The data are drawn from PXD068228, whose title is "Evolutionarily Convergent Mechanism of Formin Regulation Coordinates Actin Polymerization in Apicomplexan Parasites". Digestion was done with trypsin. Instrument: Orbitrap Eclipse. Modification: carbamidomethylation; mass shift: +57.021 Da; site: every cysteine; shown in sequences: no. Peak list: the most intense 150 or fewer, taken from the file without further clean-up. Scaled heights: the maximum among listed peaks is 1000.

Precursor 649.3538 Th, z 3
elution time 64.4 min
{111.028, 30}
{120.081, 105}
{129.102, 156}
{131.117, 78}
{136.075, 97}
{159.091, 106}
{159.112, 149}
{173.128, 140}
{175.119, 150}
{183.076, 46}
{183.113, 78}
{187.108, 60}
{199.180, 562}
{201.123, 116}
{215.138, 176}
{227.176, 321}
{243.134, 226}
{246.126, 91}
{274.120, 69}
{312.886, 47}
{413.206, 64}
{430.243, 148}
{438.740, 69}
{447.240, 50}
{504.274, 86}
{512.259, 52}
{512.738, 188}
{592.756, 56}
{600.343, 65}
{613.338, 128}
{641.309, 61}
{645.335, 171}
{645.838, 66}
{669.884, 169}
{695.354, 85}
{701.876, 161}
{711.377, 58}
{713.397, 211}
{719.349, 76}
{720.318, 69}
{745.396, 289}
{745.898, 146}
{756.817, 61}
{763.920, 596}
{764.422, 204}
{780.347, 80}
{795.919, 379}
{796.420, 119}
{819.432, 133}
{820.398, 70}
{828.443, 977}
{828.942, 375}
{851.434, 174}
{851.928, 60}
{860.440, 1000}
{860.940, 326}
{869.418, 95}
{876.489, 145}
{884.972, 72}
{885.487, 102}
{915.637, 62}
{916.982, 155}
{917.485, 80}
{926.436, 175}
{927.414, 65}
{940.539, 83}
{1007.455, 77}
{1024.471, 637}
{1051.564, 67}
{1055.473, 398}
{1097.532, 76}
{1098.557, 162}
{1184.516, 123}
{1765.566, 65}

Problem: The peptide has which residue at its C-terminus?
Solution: It is arginine (R).

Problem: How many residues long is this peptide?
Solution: Peptide length = 18 residues.

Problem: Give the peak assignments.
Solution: 175.119 -> y1 +R, 430.243 -> y4 +PSA, 600.343 -> y6 +GI, 645.335 -> y12++, 701.876 -> y13++ +L, 745.396 -> y14++ +S, 795.919 -> y15++ +T, 860.440 -> y16++ +E, 916.982 -> y17++ +L, 227.176 -> b2 +LL, 711.377 -> y7-H2O, 613.338 -> y12-CH4SO++, 669.884 -> y13-CH4SO++, 713.397 -> y14-CH4SO++, 763.920 -> y15-CH4SO++, 828.443 -> y16-CH4SO++, 851.434 -> y16-H2O++, 940.539 -> b9-CH4SO, 199.180 -> a2, 645.838 -> y12++ iso1, 745.898 -> y14++ iso1, 764.422 -> y15-CH4SO++ iso1, 796.420 -> y15++ iso1, 828.942 -> y16-CH4SO++ iso1, 851.928 -> y16-H2O++ iso1, 860.940 -> y16++ iso1, 917.485 -> y17++ iso1

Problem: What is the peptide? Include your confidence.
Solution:
1) LLETSLSIM[Oxidation]RGEGIPSAR (confidence 99%)